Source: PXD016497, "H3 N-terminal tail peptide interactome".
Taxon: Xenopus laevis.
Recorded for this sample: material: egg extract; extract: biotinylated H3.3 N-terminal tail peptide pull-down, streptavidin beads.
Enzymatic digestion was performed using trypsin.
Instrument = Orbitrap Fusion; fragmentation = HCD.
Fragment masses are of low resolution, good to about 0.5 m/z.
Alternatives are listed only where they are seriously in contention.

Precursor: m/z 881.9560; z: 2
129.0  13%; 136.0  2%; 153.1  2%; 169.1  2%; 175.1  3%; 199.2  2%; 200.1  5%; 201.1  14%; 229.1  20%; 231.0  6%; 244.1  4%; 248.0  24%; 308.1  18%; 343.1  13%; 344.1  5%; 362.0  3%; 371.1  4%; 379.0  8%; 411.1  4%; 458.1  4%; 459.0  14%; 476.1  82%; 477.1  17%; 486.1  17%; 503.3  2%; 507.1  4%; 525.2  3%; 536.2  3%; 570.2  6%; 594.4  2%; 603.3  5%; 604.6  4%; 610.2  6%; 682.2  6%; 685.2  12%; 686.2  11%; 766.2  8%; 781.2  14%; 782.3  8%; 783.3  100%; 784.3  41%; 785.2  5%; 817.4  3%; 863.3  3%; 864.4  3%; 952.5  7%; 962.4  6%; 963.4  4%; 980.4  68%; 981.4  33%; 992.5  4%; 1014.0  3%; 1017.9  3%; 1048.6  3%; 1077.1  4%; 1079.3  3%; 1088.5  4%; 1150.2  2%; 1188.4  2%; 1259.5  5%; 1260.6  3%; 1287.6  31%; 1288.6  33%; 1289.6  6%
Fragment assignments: 248.0 is y2 +TK; 783.3 is y7; 1288.6 is y12; 199.2 is b2 +VV; 362.0 is b3 +Y; 980.4 is b9; 129.0 is y1-18; 231.0 is y2-17; 343.1 is y3-18; 962.4 is b9-18; 136.0 is Y immonium; 784.3 is y7+i; 963.4 is b9-18+i; 981.4 is b9+i
Matches:
1) VVYISCGEEHTAILTK (90%)
Mods: none; Chemical formula: C78H127N19O25S; Precursor error: +0.2 ppm; Cleavages seen: 5 of 15; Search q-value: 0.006